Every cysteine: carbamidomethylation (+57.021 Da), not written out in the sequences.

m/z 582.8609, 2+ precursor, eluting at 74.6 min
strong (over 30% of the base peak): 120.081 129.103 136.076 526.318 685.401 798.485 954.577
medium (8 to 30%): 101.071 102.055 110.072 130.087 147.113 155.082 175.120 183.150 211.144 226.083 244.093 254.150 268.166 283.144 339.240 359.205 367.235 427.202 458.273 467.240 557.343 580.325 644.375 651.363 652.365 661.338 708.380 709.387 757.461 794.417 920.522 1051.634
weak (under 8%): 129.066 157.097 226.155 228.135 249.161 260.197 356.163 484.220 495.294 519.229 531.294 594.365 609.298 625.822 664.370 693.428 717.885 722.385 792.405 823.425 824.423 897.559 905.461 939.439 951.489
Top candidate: LPGVLQVVPSR
Est. probability: 99%
Theoretical neutral mass: 1163.7026 Da
Measured neutral mass: 1163.707 Da
Order not fixed by the main ion series: P9-S10
Interpreted peaks: [(175.120, "y(1)"), (359.205, "y(3)"), (458.273, "y(4)"), (557.343, "y(5)"), (685.401, "y(6)"), (798.485, "y(7)"), (897.559, "y(8)"), (954.577, "y(9)"), (1051.634, "y(10)"), (526.318, "y(10)(2+)"), (211.144, "b(2)"), (268.166, "b(3)"), (367.235, "b(4)"), (183.150, "a(2)"), (339.240, "a(4)"), (129.103, "internal-GV-28"), (155.082, "internal-PG"), (157.097, "internal-GV"), (228.135, "internal-QV"), (254.150, "internal-PGV"), (495.294, "internal-PGVLQ"), (594.365, "internal-PGVLQV"), (101.071, "imm(Q)")]
Probable second peptide in the scan: RFYLAGNQEQEFLK/3 at m/z 581.63, with y(1) 147.113, y(2) 260.197, b(3) 467.240, b(4) 580.325, b(5) 651.363, y(5) 664.370, b(6) 708.380

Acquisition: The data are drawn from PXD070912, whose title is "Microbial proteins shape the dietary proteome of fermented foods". Experimental condition: material: tempeh; extract: SDS lysate, S-Trap tryptic peptides. The peptides result from digestion with trypsin. The peptide ions were fragmented by HCD; the mass spectrometer was Orbitrap Exploris 480.